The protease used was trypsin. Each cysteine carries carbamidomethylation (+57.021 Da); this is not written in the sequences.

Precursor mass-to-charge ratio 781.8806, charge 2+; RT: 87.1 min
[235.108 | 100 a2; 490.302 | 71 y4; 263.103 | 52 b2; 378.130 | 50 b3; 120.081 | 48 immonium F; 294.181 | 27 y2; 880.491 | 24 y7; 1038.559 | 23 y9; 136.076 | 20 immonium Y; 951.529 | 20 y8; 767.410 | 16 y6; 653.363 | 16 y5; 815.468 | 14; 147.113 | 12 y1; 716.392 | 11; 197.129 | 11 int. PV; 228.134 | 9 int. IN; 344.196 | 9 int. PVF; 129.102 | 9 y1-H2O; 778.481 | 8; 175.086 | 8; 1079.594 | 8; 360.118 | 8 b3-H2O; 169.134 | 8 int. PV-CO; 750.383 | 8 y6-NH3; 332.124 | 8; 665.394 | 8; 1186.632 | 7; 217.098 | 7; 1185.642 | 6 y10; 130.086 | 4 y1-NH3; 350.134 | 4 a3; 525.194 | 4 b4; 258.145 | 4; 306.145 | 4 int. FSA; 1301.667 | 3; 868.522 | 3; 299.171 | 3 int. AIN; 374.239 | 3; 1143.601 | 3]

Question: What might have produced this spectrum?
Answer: DFDFSAINYPVFK 0.99

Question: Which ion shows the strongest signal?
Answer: m/z 235.108 is a2: the first 2 residues (DF), charge 1+, minus CO.

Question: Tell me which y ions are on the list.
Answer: y1, y2, y4, y5, y6, y7, y8, y9 and y10.